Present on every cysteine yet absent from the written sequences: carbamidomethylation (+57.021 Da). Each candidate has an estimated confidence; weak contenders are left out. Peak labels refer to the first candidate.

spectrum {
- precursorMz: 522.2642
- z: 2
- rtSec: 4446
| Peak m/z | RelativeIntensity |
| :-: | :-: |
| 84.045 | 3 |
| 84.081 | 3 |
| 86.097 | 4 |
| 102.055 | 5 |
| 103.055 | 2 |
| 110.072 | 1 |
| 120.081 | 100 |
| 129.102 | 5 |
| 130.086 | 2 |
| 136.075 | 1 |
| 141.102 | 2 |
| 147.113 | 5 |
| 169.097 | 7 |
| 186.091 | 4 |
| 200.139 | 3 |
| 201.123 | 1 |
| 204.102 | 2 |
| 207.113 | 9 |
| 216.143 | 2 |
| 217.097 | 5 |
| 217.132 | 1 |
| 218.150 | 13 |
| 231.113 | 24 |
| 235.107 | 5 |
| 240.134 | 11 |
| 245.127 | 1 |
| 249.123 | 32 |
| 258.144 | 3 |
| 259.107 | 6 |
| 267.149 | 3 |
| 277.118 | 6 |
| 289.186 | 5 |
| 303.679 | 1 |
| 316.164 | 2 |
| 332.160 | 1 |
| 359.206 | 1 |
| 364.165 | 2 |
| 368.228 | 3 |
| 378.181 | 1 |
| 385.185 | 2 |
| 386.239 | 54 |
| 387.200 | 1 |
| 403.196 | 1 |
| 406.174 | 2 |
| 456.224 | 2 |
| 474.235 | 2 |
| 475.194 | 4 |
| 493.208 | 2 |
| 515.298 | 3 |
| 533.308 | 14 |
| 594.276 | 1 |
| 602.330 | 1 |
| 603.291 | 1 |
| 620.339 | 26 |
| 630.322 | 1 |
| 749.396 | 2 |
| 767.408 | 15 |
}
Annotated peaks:
y1 +K	147.11
y2 +A	218.15
y3 +A	289.19
y4 +P	386.24
y5 +F	533.31
y6 +S	620.34
y7 +F	767.41
b2 +EF	277.12
y1-18	129.10
y1-17	130.09
y2-18	200.14
y2-17	201.12
y4-18	368.23
y6-18	602.33
y7-18	749.40
b2-18	259.11
b3-18	406.17
b4-18	493.21
a1	102.06
a2	249.12
internal PA-28	141.10
internal PA	169.10
internal FS-28	207.11
internal FS-18	217.10
internal FP-28	217.13
internal FS	235.11
internal PAA	240.13
internal FP	245.13
internal FPA	316.16
internal SFP	332.16
internal FPAA	387.20
internal SFPA	403.20
immonium E-18	84.05
immonium K-17	84.08
immonium F	120.08
Ranking:
1. EFFSFPAAK	very strong, 99%
Formula: C52H70N10O13; Theoretical neutral mass: 1042.5124 Da; Explained intensity: 84%; Cleavages seen: 7 of 8; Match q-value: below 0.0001; Source protein: 3'-5' exoribonuclease YhaM family protein (IGS65_006085, A0AAX1K0H1); Position in protein: 140-148; Measured neutral mass: 1042.514 Da; Order not fixed by the main ion series: E1-F2

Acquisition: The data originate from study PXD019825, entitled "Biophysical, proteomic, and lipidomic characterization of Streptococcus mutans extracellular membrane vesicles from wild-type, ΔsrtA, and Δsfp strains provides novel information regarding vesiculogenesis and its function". The biological source of the sample is Streptococcus mutans serotype C. Sample details: material: cytoplasmic membrane; medium: Terleckyj defined medium; genotype: wild type. Protein cleavage by trypsin. Spectra were acquired on Q Exactive HF.